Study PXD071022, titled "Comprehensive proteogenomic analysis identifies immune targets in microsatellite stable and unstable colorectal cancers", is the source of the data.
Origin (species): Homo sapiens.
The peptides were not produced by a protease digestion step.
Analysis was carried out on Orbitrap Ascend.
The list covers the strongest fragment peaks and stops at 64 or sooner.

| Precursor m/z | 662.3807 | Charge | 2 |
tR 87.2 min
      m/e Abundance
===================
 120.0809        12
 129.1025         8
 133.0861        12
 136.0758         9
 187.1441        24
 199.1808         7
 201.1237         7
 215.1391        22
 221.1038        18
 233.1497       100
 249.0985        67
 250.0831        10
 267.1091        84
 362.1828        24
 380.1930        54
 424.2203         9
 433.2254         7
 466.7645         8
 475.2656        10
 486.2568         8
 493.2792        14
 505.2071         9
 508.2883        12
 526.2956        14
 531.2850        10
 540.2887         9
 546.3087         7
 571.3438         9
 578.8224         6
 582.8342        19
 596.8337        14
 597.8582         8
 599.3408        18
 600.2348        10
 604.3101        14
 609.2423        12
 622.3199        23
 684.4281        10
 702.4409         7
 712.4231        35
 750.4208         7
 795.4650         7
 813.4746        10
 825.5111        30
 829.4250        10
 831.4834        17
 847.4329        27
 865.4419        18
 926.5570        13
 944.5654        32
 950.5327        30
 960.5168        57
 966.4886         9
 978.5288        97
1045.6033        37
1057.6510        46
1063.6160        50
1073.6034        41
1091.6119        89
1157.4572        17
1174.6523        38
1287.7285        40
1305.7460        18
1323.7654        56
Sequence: EHLLEKDIITL
Est. probability: 99%
Modified residues: none
Formula: C60H102N14O19
Matched intensity: 68%
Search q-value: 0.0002
Neutral mass: 1322.747 Da
Order not fixed by the main ion series: none
Assigned peaks: 215.1391 y2-18, 233.1497 y2, 249.0985 b2-18, 267.1091 b2, 362.1828 b3-18, 380.1930 b3, 424.2203 b7-18^2+, 433.2254 b7^2+, 475.2656 b4-18, 486.2568 LEKD internal, 493.2792 b4, 546.3087 b9^2+, 596.8337 b10^2+, 597.8582 y10^2+, 604.3101 b5-18, 622.3199 b5, 684.4281 y6-18, 702.4409 y6, 750.4208 b6, 813.4746 y7-18, 831.4834 y7, 847.4329 b7-18, 865.4419 b7, 926.5570 y8-18, 944.5654 y8, 950.5327 a8, 960.5168 b8-18, 978.5288 b8, 1057.6510 y9, 1063.6160 a9, 1073.6034 b9-18, 1091.6119 b9, 1174.6523 b10-18